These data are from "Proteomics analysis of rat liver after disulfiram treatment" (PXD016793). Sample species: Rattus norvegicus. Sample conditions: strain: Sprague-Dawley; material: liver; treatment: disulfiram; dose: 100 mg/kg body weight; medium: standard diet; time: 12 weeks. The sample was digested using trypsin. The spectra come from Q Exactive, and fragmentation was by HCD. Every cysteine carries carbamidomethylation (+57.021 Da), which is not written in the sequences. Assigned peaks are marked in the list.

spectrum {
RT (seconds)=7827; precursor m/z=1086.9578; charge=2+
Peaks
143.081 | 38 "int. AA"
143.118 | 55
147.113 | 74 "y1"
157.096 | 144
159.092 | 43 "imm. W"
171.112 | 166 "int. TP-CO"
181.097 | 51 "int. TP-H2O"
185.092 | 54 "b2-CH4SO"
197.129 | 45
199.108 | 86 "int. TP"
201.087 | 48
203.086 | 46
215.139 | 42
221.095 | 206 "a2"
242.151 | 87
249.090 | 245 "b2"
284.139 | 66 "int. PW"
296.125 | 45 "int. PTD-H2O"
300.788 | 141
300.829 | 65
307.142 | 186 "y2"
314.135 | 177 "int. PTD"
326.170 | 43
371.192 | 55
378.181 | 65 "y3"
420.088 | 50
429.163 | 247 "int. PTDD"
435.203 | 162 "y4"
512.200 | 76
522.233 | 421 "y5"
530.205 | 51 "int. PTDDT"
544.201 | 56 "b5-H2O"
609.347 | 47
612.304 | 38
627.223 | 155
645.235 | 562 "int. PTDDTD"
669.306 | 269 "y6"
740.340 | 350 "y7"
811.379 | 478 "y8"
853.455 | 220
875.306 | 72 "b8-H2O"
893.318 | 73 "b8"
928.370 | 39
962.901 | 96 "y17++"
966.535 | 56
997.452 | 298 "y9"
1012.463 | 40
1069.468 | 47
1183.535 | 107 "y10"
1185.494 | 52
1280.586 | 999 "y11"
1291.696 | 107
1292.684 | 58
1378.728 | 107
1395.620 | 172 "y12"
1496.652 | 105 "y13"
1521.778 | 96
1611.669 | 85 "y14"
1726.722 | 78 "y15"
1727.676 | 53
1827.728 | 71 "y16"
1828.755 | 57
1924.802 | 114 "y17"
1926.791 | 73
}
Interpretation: M[Oxidation]TPTDDTDPWWAAFSGACK
Probability: 0.99
Molecular formula: C95H133N23O32S2; Intensity explained: 75%; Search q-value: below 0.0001; Observed mass: 2171.901 Da